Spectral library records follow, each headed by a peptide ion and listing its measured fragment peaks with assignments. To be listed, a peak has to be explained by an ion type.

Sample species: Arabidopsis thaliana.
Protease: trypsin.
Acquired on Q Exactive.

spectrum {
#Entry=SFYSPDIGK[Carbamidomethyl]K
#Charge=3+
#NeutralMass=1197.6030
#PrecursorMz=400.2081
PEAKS
84.081(7) (Imm-K-NH3)
86.097(32) (Imm-L/I)
120.081(32) (Imm-F)
129.102(11) (y1-H2O)
130.086(4) (y1-NH3)
136.076(40) (Imm-Y)
147.113(6) (y1)
157.098(4) (internal SP-CO)
185.092(5) (internal SP)
207.113(100) (a2)
213.087(11) (internal PD)
223.108(27) (internal YS-CO)
235.108(11) (b2)
251.103(12) (internal YS)
300.119(4) (internal SPD)
332.229(8) (y2)
348.706(3) (y6-H2O²⁺)
357.711(44) (y6²⁺)
389.251(13) (y3)
502.335(16) (y4)
617.362(13) (y5)
714.415(24) (y6)
801.450(6) (y7)
}
How sure: 90%

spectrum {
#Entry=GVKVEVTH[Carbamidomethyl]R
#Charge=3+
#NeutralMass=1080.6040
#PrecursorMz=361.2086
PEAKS
84.045(3) (Imm-E-H2O)
84.081(33) (Imm-K-NH3)
101.108(3) (Imm-K)
102.055(2) (Imm-E)
112.087(2) (Imm-R-NH3)
129.102(100) (a2)
157.097(6) (b2)
175.119(6) (y1)
185.103(2) (y2²⁺)
201.123(6) (internal VT)
228.170(2) (internal VK)
229.118(4) (internal VE)
235.627(3) (y3²⁺)
285.161(4) (y4²⁺)
309.178(2) (y7³⁺)
340.677(5) (y5-H2O²⁺)
349.682(5) (y5²⁺)
357.212(2) (b7²⁺)
369.199(8) (y2)
384.261(3) (b4)
399.216(14) (y6²⁺)
454.753(4) (y7-NH3²⁺)
463.264(17) (y7²⁺)
470.246(14) (y3)
513.305(4) (b5)
569.315(10) (y4)
680.348(2) (y5-H2O)
681.336(1) (y5-NH3)
698.357(17) (y5)
797.424(7) (y6)
}
How sure: 90%